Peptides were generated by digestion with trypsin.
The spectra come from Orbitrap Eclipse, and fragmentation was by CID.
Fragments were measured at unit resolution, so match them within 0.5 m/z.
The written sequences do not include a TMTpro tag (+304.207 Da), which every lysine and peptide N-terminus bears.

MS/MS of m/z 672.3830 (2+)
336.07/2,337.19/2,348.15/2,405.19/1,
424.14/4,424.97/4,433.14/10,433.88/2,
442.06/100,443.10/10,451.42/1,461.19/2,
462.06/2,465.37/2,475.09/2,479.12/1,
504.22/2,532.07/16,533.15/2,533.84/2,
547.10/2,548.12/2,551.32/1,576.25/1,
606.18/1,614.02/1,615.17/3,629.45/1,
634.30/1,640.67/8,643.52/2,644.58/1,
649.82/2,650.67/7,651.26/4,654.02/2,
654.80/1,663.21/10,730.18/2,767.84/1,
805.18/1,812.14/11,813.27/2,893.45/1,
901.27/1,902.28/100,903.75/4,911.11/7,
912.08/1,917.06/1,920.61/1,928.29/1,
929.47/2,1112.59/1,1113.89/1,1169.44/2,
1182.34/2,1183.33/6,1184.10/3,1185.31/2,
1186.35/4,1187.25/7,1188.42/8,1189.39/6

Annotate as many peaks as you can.
424.14 → y4-18
433.14 → b1
442.06 → y4
443.10 → y4 M+1
504.22 → a2
532.07 → b2
533.15 → b2 M+1
663.21 → precursor-18^2
812.14 → y8
813.27 → y8 M+1
902.28 → b6
911.11 → y9
912.08 → y9 M+1
1169.44 → b9

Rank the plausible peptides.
{"QVPTGDPLGR": 0.99}

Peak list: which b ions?
b1, b2, b6 and b9.

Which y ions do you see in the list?
y4, y8 and y9.

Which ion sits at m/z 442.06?
m/z: 442.06 | Ion: y4 | Description: the last 4 residues (PLGR), charge 1+

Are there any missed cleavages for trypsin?
Missed cleavages: none.